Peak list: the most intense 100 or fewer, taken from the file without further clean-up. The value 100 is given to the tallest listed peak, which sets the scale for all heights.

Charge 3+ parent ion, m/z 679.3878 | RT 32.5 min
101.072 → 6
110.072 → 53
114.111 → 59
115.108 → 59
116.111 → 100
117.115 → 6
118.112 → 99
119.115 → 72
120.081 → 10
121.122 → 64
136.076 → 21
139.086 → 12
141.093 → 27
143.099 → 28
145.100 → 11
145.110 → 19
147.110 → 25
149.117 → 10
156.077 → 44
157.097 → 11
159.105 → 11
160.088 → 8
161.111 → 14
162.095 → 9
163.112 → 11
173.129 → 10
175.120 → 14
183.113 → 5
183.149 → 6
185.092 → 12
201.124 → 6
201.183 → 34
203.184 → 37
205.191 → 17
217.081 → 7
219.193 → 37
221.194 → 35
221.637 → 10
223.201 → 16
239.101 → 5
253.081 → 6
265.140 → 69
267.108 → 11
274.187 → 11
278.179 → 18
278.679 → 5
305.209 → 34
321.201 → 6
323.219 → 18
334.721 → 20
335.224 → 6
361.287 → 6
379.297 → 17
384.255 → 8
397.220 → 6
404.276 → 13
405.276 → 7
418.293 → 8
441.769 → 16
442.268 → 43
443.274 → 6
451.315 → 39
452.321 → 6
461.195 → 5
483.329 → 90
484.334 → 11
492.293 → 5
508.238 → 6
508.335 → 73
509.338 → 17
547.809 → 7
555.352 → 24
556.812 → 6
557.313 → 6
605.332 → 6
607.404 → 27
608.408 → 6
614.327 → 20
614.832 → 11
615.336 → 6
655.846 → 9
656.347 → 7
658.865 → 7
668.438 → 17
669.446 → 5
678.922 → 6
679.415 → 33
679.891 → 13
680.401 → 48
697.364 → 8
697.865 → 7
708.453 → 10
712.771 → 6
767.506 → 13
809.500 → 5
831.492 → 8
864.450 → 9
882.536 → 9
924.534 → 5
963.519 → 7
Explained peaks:
mz,ion
451.315,y1
508.335,y2
607.404,y3
708.453,y4
809.500,y5
924.534,y6
442.268,b1
221.637,b1 2+
555.352,b2
278.179,b2 2+
668.438,b3
334.721,b3 2+
767.506,b4
384.255,b4 2+
882.536,b5
441.769,b5 2+
492.293,b6 2+
556.812,b7 2+
614.327,b8 2+
547.809,b7-H2O 2+
655.846,b9-H2O 2+
110.072,immonium H
305.209,whole tag
114.111,tag reporter
115.108,tag reporter
116.111,tag reporter
117.115,tag reporter
118.112,tag reporter
119.115,tag reporter
121.122,tag reporter
278.679,b2 2+ isotope
335.224,b3 2+ isotope
443.274,b1 isotope
452.321,y1 isotope
509.338,y2 isotope
557.313,b7 2+ isotope
608.408,y3 isotope
614.832,b8 2+ isotope
615.336,b8 2+ 2nd isotope
656.347,b9-H2O 2+ isotope
669.446,b3 isotope
Plausible peptides:
#1 [iTRAQ8plex]-HILVDTEDTTVGK[iTRAQ8plex] (0.99)
PTMs: an iTRAQ 8-plex tag on the N-terminus and an iTRAQ 8-plex tag on K13 | Formula: C75[13C]14H150N22[15N]2O29 | Theoretical neutral mass: 2035.1411 Da | Share of listed intensity explained: 51% | Backbone bonds with an ion: 12 of 12 | Protein match: VCBS repeat-containing protein (C7M84_000902, A0A423TV81) | Protein positions: 356-368 | Species: Penaeus vannamei | Observed mass: 2035.142 Da

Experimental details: Sample organism: Penaeus vannamei. Sample details: material: hepatopancreas; treatment: white spot syndrome virus infection; time: 12 h post infection. Cleaved with trypsin. The peptides were measured on Q Exactive HF.